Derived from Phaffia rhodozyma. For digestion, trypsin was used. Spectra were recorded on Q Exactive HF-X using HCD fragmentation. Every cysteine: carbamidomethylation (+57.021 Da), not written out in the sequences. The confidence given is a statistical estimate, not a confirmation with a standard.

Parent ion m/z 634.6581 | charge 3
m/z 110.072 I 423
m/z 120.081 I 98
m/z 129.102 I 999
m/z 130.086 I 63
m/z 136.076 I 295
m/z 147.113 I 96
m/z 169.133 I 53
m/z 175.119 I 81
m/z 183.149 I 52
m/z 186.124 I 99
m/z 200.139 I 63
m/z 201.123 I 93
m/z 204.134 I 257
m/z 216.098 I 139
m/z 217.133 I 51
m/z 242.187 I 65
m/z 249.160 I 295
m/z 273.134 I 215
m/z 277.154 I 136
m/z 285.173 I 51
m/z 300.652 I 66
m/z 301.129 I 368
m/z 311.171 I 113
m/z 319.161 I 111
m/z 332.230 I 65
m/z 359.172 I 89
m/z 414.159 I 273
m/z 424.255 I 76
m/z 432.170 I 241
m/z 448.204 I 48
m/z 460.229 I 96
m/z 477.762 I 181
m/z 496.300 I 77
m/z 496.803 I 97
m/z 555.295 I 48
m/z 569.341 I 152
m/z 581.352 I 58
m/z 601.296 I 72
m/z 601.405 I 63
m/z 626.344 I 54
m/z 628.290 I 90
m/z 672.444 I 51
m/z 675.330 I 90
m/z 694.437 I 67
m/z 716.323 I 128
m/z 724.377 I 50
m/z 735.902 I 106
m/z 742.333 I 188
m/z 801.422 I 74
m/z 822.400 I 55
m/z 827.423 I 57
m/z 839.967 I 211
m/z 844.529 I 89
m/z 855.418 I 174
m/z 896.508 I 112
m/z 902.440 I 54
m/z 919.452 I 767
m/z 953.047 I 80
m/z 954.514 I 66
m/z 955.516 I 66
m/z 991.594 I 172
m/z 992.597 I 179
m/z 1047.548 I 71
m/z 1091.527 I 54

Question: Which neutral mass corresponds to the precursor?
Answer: 1900.952 Da, the result of (m/z minus 1.00728) times 3.

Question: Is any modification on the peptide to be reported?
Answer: Yes, the peptide bears deamidation on N14.

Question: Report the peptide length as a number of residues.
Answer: The peptide is 16 residues long.

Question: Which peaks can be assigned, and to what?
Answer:
y(1)-H2O: 129.102
y(8): 919.452
imm(H): 110.072
b(2): 301.129
imm(Y): 136.076
b(3)-H2O: 414.159
y(2): 204.134
b(3): 432.170
a(2): 273.134
b(6): 742.333
b(7): 855.418
internal PFNLEN[Deamidated]: 716.323
internal PVN: 311.171
y(3): 319.161
y(13)++: 735.902
y(2)-H2O: 186.124
imm(F): 120.081
y(1): 147.113
y(8)++: 460.229
b(5): 628.290
y(6): 675.330
internal PFN: 359.172
internal PVNL: 424.255
y(14)++: 801.422
internal PFNLE: 601.296
y(9): 1047.548
internal LK: 242.187
y(1)-NH3: 130.086
a(7): 827.423
y(7): 822.400
y(4): 448.204

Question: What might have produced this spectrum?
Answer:
1. HYMPVNLKPFNLEN[Deamidated]GK [firm, 99%]

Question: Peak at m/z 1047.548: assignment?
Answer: At m/z 1047.548: y(9), corresponding to the last 9 residues (KPFNLENGK), charge 1+.

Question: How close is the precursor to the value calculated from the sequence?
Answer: Calc. m/z 634.6575, error +1.0 ppm.

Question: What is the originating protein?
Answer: Uricase (A0A0F7SNW7), residues 280 to 295; it is shared, with other genes numbering 1.